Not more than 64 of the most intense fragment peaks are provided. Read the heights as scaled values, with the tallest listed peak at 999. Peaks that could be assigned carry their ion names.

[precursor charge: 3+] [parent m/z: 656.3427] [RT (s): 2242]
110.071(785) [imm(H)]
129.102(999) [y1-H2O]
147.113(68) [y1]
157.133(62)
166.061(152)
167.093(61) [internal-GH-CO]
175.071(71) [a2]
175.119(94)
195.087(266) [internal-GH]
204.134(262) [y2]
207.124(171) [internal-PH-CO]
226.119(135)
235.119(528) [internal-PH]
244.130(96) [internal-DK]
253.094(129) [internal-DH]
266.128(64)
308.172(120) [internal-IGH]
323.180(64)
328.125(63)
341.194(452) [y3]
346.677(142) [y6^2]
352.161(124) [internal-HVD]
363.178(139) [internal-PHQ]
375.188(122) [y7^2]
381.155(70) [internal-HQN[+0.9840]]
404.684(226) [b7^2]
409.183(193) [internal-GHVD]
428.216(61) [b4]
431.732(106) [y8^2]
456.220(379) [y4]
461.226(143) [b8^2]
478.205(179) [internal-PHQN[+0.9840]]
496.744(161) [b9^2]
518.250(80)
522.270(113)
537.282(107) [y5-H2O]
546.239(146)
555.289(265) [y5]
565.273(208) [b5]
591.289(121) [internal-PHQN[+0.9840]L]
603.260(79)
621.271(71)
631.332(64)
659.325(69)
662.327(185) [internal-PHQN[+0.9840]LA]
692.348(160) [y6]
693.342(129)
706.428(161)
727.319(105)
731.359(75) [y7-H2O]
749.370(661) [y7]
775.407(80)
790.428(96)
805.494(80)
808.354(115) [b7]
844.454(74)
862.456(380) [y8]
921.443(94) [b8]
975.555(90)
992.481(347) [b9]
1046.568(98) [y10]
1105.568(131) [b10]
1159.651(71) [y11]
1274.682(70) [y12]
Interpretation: SDKPHQN[+0.9840]LAIIGHVDHGK
Match confidence: fairly high, 95%
Other candidates: none found
Calculated mass: 1966.0021 Da
Mass error: +2.1 ppm
Bond coverage: 14 of 17
Neutral mass: 1966.006 Da

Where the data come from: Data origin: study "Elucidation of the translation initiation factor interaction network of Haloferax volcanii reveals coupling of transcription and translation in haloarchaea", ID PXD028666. Species: Haloferax volcanii. Recorded for this sample: material: cytoplasmic extract, nickel affinity eluate; extract: His6-tag co-affinity isolation, tryptic digest. Proteolytic enzyme: trypsin. For these measurements the instrument was LTQ Orbitrap Velos and fragmentation was done by HCD.